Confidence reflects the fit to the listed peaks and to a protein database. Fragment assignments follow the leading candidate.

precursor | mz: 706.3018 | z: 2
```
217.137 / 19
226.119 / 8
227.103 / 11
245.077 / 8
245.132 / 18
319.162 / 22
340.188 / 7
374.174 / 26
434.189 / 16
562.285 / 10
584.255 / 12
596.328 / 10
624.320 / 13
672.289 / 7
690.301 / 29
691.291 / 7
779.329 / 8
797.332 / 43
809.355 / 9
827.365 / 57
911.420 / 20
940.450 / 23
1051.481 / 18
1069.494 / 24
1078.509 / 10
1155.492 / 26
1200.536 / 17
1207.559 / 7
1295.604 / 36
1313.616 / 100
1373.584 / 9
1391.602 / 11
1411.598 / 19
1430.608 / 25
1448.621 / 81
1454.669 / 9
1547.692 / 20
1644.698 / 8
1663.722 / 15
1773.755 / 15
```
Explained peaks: 827.365: y9-H3PO4; 690.301: y8-H3PO4; 374.174: b3; 1069.494: y11-H3PO4; 940.450: y10-H3PO4; 217.137: a2; 1411.598: precursor; 245.132: b2; 1200.536: y12-H3PO4; 624.320: b5; 596.328: a5
Assignment: LMELHGEGS[Phospho]SSGK (toss-up, 40%); alternatively LMELHGEGSS[Phospho]SGK (long shot, 30%); alternatively LMELHGEGSSS[Phospho]GK (long shot, 30%)
Localization is not certain.
From protein: Small ribosomal subunit protein eS1 (RPS3A, P61247); Residues: 228-240; Observed mass: 1410.589 Da

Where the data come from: The sample is from Homo sapiens. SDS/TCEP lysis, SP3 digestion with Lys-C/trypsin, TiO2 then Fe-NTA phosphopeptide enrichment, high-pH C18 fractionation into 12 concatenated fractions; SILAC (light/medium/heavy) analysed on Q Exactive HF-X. Enzyme: trypsin. Recorded on Q Exactive HF-X. Note that fragments of known charge are reported as if singly charged.